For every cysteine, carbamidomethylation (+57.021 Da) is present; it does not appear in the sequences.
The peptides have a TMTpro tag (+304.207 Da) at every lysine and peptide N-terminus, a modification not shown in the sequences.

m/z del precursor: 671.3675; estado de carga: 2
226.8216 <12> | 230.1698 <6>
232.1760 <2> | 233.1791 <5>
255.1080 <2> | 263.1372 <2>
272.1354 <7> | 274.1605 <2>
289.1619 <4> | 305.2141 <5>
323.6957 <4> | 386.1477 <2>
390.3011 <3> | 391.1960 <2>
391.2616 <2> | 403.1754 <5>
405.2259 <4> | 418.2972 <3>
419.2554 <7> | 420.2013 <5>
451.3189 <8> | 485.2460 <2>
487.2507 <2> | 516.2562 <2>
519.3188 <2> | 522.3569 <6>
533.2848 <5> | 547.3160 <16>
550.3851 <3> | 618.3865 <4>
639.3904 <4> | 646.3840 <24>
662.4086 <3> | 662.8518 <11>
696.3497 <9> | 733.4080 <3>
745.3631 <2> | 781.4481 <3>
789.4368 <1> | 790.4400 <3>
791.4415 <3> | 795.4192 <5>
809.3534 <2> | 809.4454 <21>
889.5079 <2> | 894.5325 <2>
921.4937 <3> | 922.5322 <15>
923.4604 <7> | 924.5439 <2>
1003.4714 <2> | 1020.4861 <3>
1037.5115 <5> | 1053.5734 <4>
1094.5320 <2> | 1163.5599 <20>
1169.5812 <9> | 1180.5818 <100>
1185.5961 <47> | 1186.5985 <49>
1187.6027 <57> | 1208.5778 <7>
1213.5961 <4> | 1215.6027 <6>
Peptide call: NQVYLMNR, 99%
Modified residues: only the fixed ones
Error: +0.7 ppm
Bond coverage: 6 of 7
Source protein: Alpha-beta hydrolase superfamily protein (Bd0201, Q6MR93)
Protein positions: 183-190
Protein's organism: Bdellovibrio bacteriovorus
Residues the ladder does not order: N7-R8
Labelled peaks: 646.3840 (b3) | 809.4454 (b4) | 547.3160 (b2) | 922.5322 (b5) | 662.8518 (prec-NH3 2+) | 696.3497 (y5) | 419.2554 (b1) | 272.1354 (y2-NH3) | 305.2141 (intact tag) | 420.2013 (y3) | 795.4192 (y6) | 533.2848 (y4) | 403.1754 (y3-NH3) | 289.1619 (y2) | 1053.5734 (b6) | 618.3865 (a3) | 791.4415 (b4-H2O) | 781.4481 (a4) | 519.3188 (a2) | 894.5325 (a5) | 391.1960 (int QVY) | 516.2562 (y4-NH3) | 391.2616 (a1)

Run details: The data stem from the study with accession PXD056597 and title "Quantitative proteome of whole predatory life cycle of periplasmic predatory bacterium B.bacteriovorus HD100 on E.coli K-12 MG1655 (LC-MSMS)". The biological material was derived from Bdellovibrio bacteriovorus HD100. The proteins underwent trypsin digestion. Instrument | Orbitrap Fusion Lumos.